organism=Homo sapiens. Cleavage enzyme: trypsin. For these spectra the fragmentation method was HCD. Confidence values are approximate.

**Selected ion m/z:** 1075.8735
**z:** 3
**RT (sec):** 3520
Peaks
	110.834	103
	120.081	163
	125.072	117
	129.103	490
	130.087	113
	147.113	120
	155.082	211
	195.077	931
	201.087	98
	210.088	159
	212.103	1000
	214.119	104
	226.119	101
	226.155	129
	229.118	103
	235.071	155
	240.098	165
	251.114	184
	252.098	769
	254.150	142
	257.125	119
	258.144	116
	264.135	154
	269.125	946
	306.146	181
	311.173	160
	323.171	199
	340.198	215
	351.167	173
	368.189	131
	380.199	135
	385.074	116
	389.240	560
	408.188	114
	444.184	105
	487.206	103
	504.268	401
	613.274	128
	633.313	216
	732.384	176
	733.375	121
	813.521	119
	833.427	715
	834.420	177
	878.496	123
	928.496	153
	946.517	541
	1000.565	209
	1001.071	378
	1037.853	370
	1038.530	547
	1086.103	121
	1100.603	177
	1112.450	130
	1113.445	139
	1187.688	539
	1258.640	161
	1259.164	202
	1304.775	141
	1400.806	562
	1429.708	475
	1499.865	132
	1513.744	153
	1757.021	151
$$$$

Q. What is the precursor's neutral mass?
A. 3224.599 Da. Working: subtract the proton mass 1.00728 from the m/z, then multiply by 3.

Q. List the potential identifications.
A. NPGVGNGDDEAAELMQQVNVLKLTVEDLEK - confident

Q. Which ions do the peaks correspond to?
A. 129.103 (y1-H2O); 130.087 (y1-NH3); 147.113 (y1); 155.082 (internal PG); 195.077 (b2-NH3); 201.087 (internal EA); 212.103 (b2); 214.119 (internal VN); 229.118 (internal VE); 251.114 (b3-H2O); 252.098 (b3-NH3); 254.150 (internal PGV); 257.125 (internal QQ); 258.144 (y2-H2O); 269.125 (b3); 311.173 (internal PGVG); 340.198 (a4); 351.167 (b4-NH3); 368.189 (b4); 389.240 (y3); 408.188 (b5-NH3); 487.206 (internal EDLE); 504.268 (y4); 633.313 (y5); 732.384 (y6); 833.427 (y7); 878.496 (y15^2); 928.496 (y8-H2O); 946.517 (y8); 1000.565 (y17^2); 1001.071 (y17^2 M+1); 1037.853 (y29^3); 1100.603 (y19^2); 1187.688 (y10); 1400.806 (y12); 1429.708 (y26^2); 1499.865 (y13)